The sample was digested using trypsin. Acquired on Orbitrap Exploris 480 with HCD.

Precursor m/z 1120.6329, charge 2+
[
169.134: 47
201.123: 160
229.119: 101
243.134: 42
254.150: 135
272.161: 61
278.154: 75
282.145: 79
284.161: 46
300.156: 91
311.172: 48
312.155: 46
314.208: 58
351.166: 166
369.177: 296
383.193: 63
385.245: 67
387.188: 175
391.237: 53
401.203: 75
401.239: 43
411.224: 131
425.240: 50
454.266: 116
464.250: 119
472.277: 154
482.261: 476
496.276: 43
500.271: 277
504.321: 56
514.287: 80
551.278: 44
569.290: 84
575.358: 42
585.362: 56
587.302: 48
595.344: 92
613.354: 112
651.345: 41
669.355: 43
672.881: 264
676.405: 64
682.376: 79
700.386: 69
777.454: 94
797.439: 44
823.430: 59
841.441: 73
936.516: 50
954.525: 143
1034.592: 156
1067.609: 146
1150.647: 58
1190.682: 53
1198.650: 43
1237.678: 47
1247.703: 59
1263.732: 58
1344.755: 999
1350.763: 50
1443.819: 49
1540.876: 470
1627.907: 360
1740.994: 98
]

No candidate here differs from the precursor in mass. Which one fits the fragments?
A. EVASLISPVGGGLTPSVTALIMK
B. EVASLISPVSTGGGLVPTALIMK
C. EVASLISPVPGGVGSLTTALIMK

Choice C (EVASLISPVPGGVGSLTTALIMK). Ion matches (b and y): 18 for A, 19 for B and 22 for C.

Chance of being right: 99%
Identified fragments:
| m/z | ion |
|---|---|
| 1344.76 | y14 |
| 482.26 | b5-H2O |
| 1540.88 | y16 |
| 1627.91 | y17 |
| 369.18 | b4-H2O |
| 500.27 | b5 |
| 672.88 | y14^2+ |
| 387.19 | b4 |
| 201.12 | a2 |
| 1034.59 | y10 |
| 472.28 | a5 |
| 254.15 | int(VPG) |
| 613.35 | b6 |
| 229.12 | b2 |
| 1740.99 | y18 |
| 777.45 | y7 |
| 595.34 | b6-H2O |
| 300.16 | b3 |
| 682.38 | b7-H2O |
| 282.15 | b3-H2O |
| 278.15 | y2 |
| 700.39 | b7 |
| 385.25 | int(ASLI) |
| 676.41 | y6 |
| 272.16 | a3 |
| 1247.70 | y13 |
| 314.21 | int(SLI) |
| 504.32 | y4 |
| 585.36 | a6 |
| 1190.68 | y12 |
| 391.24 | y3 |
| 1443.82 | y15 |
| 311.17 | int(VPGG) |
| 284.16 | int(SPV) |
| 797.44 | b8 |
| 401.24 | int(SLIS) |
| 575.36 | y5 |